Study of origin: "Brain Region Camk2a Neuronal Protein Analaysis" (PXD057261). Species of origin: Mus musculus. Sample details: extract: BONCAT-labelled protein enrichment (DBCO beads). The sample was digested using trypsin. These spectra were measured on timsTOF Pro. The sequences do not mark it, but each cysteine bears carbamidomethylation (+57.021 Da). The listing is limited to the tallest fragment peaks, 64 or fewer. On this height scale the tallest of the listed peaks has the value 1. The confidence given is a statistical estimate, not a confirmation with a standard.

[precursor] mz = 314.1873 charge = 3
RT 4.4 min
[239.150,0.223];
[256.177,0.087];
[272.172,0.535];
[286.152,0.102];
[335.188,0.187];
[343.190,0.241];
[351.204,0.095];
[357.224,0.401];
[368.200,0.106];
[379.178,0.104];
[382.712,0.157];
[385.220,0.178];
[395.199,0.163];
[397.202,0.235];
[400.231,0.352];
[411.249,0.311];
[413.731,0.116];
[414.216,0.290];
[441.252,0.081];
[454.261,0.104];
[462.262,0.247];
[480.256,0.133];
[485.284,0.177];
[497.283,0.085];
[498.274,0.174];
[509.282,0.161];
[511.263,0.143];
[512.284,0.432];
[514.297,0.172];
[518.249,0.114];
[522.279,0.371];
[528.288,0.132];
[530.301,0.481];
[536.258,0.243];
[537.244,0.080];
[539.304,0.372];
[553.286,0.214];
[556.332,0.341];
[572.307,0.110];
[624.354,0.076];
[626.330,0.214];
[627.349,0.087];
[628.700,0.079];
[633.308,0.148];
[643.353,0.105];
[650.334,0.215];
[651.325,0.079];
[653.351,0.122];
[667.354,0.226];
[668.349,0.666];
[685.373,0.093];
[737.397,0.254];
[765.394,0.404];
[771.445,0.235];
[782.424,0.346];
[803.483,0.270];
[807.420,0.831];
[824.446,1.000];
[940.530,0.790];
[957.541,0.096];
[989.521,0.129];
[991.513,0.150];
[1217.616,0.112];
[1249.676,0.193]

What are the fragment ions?
272.172 -> y2 +PR, 556.332 -> y4 +QR, 685.373 -> y5 +E, 343.190 -> y5++, 256.177 -> b2 +VR, 385.220 -> b3 +E, 411.249 -> y3-NH3, 539.304 -> y4-NH3, 668.349 -> y5-NH3, 824.446 -> y6-NH3, 239.150 -> b2-NH3, 357.224 -> a3, 511.263 -> internal EQRP

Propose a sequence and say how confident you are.
VREQRPR (high)